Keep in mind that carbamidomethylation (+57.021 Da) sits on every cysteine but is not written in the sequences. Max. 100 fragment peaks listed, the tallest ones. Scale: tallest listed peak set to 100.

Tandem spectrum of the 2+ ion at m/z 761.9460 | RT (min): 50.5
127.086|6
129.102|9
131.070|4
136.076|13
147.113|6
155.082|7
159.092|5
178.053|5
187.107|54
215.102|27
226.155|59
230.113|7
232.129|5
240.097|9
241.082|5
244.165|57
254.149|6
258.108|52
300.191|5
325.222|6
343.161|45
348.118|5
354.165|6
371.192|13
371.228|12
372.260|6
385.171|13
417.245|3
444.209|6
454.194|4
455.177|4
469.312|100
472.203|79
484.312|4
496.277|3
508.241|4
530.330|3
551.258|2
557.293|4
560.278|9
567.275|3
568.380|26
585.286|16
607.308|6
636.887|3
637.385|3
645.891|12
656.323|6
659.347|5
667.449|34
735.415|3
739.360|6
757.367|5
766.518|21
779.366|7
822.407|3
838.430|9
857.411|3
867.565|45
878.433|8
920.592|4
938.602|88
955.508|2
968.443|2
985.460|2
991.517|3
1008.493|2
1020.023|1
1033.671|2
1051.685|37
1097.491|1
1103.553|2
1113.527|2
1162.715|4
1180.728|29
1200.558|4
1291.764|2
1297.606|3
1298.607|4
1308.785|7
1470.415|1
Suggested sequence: DVQEIATVVVPKPK [99%]
Modifications: none
Molecular formula: C69H119N17O21
Mass error: +0.5 ppm
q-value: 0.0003
Protein's organism: Homo sapiens
Neutral mass: 1521.877 Da
Order taken from the database: D1-V2
Marked peaks: 469.312 y4; 938.602 y9; 472.203 b4; 226.155 y2-H2O; 244.165 y2; 187.107 a2; 258.108 internal-QE; 343.161 b3; 867.565 y8; 1051.685 y10; 667.449 y6; 1180.728 y11; 215.102 b2; 568.380 y5; 766.518 y7; 585.286 b5; 371.192 internal-QEI; 645.891 y12-H2O++; 371.228 internal-ATVV; 240.097 internal-QE-H2O; 129.102 y1-H2O; 838.430 b8-H2O; 230.113 internal-QE-CO; 1308.785 y12; 656.323 b6; 325.222 internal-VPK; 739.360 b7-H2O; 372.260 y3; 147.113 y1; 444.209 a4; 757.367 b7; 300.191 internal-TVV; 1162.715 y11-H2O; 455.177 b4-NH3; 557.293 a5; 920.592 y9-H2O; 454.194 b4-H2O; 567.275 b5-H2O; 1291.764 y12-NH3; 1033.671 y10-H2O; 955.508 b9

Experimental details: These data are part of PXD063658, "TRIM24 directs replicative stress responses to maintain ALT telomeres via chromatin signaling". The sample is from Homo sapiens. Conditions of this sample: material: cells; extract: streptavidin pull-down of biotinylated proteins. The proteins were cleaved with trypsin. Peptides were fragmented with HCD and the spectra were recorded on Orbitrap Fusion Lumos.